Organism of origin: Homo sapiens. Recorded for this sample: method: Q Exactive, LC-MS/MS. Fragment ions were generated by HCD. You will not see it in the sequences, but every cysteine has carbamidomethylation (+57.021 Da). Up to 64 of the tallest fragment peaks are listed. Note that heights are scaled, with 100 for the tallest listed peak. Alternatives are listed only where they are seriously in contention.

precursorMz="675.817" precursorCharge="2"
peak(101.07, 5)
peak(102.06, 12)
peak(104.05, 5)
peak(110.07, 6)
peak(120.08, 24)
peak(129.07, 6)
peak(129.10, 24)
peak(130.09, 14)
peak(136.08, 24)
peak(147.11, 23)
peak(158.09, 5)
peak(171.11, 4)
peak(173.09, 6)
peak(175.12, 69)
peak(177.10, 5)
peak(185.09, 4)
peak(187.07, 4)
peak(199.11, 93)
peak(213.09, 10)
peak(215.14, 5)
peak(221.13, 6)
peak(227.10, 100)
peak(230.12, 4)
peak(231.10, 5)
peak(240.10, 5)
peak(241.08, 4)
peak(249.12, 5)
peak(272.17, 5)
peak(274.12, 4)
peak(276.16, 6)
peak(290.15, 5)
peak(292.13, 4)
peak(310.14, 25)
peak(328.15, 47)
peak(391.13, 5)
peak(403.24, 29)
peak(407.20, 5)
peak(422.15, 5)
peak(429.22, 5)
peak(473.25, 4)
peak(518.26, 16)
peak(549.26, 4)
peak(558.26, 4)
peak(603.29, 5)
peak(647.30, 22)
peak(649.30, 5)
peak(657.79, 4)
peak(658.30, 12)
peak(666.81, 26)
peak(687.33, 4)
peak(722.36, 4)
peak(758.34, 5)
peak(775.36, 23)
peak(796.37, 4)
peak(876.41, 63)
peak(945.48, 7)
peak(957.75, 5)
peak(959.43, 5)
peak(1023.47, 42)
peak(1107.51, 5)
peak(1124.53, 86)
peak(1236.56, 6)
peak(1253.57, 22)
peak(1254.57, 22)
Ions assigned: 175.12 y(1) +R, 290.15 y(2) +D, 403.24 y(3) +I, 518.26 y(4) +D, 647.30 y(5) +E, 775.36 y(6) +Q, 876.41 y(7) +T, 1023.47 y(8) +F, 1124.53 y(9) +T, 1253.57 y(10) +E, 227.10 b(2) +PE, 328.15 b(3) +T, 158.09 y(1)-NH3, 758.34 y(6)-NH3, 1107.51 y(9)-NH3, 1236.56 y(10)-NH3, 310.14 b(3)-H2O, 558.26 b(5)-H2O, 199.11 a(2), 666.81 parent-H2O 2+, 213.09 int(ET-H2O), 221.13 int(TF-CO), 230.12 int(TQ), 231.10 int(ET), 249.12 int(TF), 101.07 immonium Q, 102.06 immonium E, 120.08 immonium F, 1254.57 y(10) isotope
Proposed peptides:
* PETFTQEDIDR, probability 0.99
Mods: none | Chemical formula: C57H87N15O23 | Species: Homo sapiens | Residues the ladder does not order: none